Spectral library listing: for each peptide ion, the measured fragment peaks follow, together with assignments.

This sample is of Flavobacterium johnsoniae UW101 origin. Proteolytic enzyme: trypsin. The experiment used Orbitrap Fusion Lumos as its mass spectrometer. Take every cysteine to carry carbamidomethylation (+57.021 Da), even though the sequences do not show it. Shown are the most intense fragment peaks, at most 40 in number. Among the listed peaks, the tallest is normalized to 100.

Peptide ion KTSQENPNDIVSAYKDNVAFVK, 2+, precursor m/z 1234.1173
<pre>
• 688.322 — 100 = b6+
• 1014.442 — 87 = b9+
• 464.284 — 81 = y4+
• 671.296 — 78 = b6-NH3+
• 1226.596 — 75 = b11+
• 1241.643 — 74 = y11+
• 574.280 — 59 = b5+
• 1779.914 — 59 = y16+
• 393.247 — 58 = y3+
• 677.394 — 53 = y6+
• 327.128 — 51 = int. PND
• 1340.710 — 48 = y12+
• 1127.524 — 44 = b10+
• 792.420 — 42 = y7+
• 440.211 — 39 = int. PNDI
• 920.513 — 38 = y8+
• 1083.576 — 37 = y9+
• 1453.794 — 36 = y13+
• 246.180 — 33 = y2+
• 216.097 — 33 = int. SQ
• 1225.610 — 30 = p-NH3++
• 1154.611 — 29 = y10+
• 778.369 — 28
• 1384.659 — 25 = b13+
• 345.139 — 24 = int. SQE
• 996.461 — 24
• 1547.724 — 24 = b14+
• 691.337 — 24
• 997.428 — 24
• 400.181 — 23 = int. DNVA
• 1217.577 — 22
• 1095.536 — 22
• 528.275 — 22
• 849.406 — 21
• 653.286 — 21
• 563.352 — 21 = y5+
• 329.144 — 20 = int. DNV
• 899.415 — 19 = b8+
• 774.409 — 19 = y7-H2O+
• 952.947 — 18 = b17++
</pre>
Confidence: 99%

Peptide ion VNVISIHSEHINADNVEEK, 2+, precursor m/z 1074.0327
<pre>
• 214.117 — 100 = b2+
• 313.186 — 67 = b3+
• 918.415 — 30 = y8+
• 387.185 — 29 = y3-H2O+
• 1521.680 — 26 = y13+
• 495.290 — 23 = b5-H2O+
• 1384.622 — 21 = y12+
• 1116.572 — 19 = b10+
• 618.306 — 19 = y5+
• 1168.550 — 19 = y10+
• 396.222 — 16
• 276.154 — 16 = y2+
• 804.381 — 15
• 258.143 — 15 = y2-H2O+
• 405.196 — 13 = y3+
• 1031.496 — 12 = y9+
• 822.405 — 12 = b15++
• 1721.793 — 11 = y15+
• 186.122 — 11 = a2+
• 1229.654 — 11 = b11+
• 904.384 — 11
• 763.442 — 11 = b7+
• 979.514 — 10 = b9+
• 354.139 — 9 = int. HSE
• 1088.577 — 9 = a10+
• 1218.547 — 9
• 733.331 — 9 = y6+
• 1018.428 — 9
• 604.280 — 9
• 1529.756 — 9 = b14+
• 961.503 — 8 = b9-H2O+
• 1104.500 — 8
• 1297.593 — 8 = y11+
• 513.300 — 8 = b5+
• 691.312 — 8
• 1343.694 — 8 = b12+
• 761.346 — 8 = y13++
• 504.264 — 7 = y4+
• 1504.663 — 7 = y13-NH3+
• 197.091 — 7 = b2-NH3+
</pre>
Confidence: 99%

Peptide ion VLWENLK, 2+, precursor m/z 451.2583
<pre>
• 185.164 — 100 = a2+
• 689.358 — 94 = y5+
• 175.118 — 41
• 374.238 — 29 = y3+
• 503.279 — 29 = y4+
• 159.091 — 29 = imm W
• 430.170 — 29 = int. WEN
• 802.438 — 26 = y6+
• 129.101 — 25 = y1-H2O+
• 316.128 — 20 = int. WE
• 147.112 — 17 = y1+
• 175.143 — 15
• 120.080 — 13
• 426.244 — 13
• 110.071 — 13
• 543.252 — 13 = int. LWEN
• 213.159 — 13 = b2+
• 158.117 — 13
• 336.669 — 12 = y5-NH3++
• 516.261 — 12
• 485.270 — 11 = y4-H2O+
• 293.127 — 11
• 261.159 — 10
• 300.169 — 10 = int. LW
• 260.195 — 10 = y2+
• 141.101 — 10
• 413.144 — 10
• 170.059 — 9
• 677.656 — 9
• 230.555 — 8
• 189.086 — 8
• 244.090 — 8 = int. EN
• 158.680 — 7
• 242.541 — 7
• 134.346 — 7
• 175.738 — 7
• 161.330 — 6
• 179.781 — 6
• 145.908 — 6
• 137.151 — 6
</pre>
Confidence: 99%